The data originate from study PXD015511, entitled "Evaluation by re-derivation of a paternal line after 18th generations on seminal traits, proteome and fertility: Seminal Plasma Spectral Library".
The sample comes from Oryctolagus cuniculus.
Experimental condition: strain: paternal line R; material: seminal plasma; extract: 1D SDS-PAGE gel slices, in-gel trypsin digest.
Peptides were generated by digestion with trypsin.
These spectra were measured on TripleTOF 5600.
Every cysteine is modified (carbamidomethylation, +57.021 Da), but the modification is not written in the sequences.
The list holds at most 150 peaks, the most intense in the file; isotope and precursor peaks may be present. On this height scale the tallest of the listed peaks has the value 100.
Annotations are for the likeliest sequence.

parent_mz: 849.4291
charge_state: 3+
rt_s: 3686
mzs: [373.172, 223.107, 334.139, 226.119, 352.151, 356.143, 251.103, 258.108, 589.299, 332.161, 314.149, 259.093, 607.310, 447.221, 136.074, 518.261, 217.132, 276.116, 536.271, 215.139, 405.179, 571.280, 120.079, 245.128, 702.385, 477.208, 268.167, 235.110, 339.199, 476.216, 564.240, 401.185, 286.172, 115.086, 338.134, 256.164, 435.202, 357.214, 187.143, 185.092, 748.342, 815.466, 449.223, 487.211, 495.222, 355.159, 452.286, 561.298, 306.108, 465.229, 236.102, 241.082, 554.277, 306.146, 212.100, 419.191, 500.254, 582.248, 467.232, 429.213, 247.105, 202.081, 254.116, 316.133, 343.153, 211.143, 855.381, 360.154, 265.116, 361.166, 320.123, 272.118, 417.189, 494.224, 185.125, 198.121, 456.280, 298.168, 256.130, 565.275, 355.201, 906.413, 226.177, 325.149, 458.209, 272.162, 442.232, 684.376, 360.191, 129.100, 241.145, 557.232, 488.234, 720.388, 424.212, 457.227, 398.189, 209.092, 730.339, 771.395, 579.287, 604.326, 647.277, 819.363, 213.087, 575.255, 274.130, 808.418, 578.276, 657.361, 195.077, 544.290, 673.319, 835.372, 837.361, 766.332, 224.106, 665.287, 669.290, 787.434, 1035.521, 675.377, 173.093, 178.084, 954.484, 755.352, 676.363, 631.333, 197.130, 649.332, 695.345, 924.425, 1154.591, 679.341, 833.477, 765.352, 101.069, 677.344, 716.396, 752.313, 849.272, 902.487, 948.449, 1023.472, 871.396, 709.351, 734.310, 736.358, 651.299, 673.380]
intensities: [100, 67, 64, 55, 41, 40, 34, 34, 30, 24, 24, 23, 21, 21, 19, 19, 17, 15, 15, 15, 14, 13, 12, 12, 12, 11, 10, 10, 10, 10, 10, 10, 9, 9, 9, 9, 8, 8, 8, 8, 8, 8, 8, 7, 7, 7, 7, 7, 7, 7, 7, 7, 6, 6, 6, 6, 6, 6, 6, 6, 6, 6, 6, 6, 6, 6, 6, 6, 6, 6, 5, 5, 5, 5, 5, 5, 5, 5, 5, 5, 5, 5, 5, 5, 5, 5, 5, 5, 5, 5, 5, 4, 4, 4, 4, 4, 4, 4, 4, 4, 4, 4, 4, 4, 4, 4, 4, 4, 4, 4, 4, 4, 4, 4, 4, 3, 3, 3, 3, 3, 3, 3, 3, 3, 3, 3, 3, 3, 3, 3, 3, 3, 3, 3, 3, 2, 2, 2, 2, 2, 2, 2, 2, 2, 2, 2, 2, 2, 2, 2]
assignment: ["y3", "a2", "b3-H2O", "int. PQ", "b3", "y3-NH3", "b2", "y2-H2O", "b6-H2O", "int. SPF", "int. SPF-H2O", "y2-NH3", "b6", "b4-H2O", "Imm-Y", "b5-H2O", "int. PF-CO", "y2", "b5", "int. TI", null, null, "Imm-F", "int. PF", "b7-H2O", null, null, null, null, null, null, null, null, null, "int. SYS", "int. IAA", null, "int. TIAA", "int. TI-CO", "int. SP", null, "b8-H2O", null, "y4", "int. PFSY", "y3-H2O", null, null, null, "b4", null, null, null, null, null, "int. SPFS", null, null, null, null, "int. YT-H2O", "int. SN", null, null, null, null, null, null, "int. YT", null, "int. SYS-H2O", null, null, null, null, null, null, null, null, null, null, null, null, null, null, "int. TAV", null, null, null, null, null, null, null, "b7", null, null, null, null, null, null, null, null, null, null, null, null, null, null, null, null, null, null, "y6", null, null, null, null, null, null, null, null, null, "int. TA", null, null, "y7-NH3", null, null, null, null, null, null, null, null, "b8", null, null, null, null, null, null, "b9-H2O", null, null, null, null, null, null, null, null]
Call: SYTIAALLSPFSYSTTAVVSNPQE
Estimated confidence: 90%
Modifications: none; Mass error: +2.6 ppm; Explained intensity: 62%; Observed mass: 2545.265 Da; Residues whose order the peaks leave open: S1-Y2, S9-V18, V19-S20, Q23-E24